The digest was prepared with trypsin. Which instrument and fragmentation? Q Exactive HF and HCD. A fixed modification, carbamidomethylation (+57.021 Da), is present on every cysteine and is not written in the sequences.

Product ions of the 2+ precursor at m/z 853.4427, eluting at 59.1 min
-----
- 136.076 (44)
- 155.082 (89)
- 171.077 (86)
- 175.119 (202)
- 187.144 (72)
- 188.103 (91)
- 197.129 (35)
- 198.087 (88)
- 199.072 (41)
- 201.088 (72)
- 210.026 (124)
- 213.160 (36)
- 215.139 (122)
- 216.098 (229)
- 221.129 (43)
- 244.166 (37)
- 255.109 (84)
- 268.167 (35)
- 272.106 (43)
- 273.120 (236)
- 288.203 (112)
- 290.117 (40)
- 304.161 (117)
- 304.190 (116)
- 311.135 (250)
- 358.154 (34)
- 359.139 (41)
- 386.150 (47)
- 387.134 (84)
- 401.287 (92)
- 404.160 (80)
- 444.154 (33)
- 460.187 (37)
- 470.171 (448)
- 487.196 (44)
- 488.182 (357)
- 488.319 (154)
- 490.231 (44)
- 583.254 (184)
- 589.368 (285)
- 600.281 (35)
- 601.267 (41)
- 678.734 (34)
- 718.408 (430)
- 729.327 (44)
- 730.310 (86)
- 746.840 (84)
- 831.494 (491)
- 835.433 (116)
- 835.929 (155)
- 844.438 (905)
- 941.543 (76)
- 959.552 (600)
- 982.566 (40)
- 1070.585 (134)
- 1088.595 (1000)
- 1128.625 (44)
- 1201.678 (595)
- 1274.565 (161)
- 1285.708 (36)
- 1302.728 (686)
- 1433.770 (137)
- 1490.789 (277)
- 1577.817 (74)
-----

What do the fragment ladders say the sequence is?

From precursor m/z 853.4427 and charge 2+, the neutral mass comes to 1704.871 Da.

Reading the y ions from the C-terminus, with water plus a proton (19.018) as the start:
y1 175.119: +156.101 = R
y2 288.203: +113.084 = L/I
y3 401.287: +113.084 = L/I
y4 488.319: +87.032 = S
y5 589.368: +101.049 = T
y6 718.408: +129.040 = E
y7 831.494: +113.086 = L/I
y8 959.552: +128.058 = Q
y9 1088.595: +129.043 = E
y10 1201.678: +113.083 = L/I
y11 1302.728: +101.050 = T
y12 1433.770: +131.042 = M
y13 1490.789: +57.019 = G
y14 1577.817: +87.028 = S
How far from the last y ion to MH+? 128.06 = Q

b ladder from the N-terminus, baseline proton = 1.007:
b2 216.098: +215.091 = a gap that fits N + T, or Q + S (order open)
b3 273.120: +57.022 = G
b4 404.160: +131.040 = M

The peptide matched here is QSGMTLEQLETSILR; its mass is calculated as 1704.872 Da. Caveat: nothing in these steps tells L from I.

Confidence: confident, 99%
Fragment assignments: {"1088.595": "y9", "844.438": "p-H2O++", "1302.728": "y11", "959.552": "y8", "1201.678": "y10", "831.494": "y7", "718.408": "y6", "488.182": "b5-NH3", "589.368": "y5", "1490.789": "y13", "273.120": "b3", "216.098": "b2", "175.119": "y1", "488.319": "y4", "1433.770": "y12", "1070.585": "y9-H2O", "215.139": "int TL", "288.203": "y2", "401.287": "y3", "188.103": "a2", "198.087": "b2-H2O", "730.310": "b7-NH3", "387.134": "b4-NH3", "255.109": "b3-H2O", "404.160": "b4", "941.543": "y8-H2O", "1577.817": "y14", "187.144": "int TL-CO", "386.150": "b4-H2O", "729.327": "b7-H2O", "487.196": "b5-H2O", "272.106": "int GMT-H2O", "199.072": "b2-NH3", "601.267": "b6-NH3", "290.117": "int GMT", "1285.708": "y11-NH3", "197.129": "int TL-H2O", "600.281": "b6-H2O"}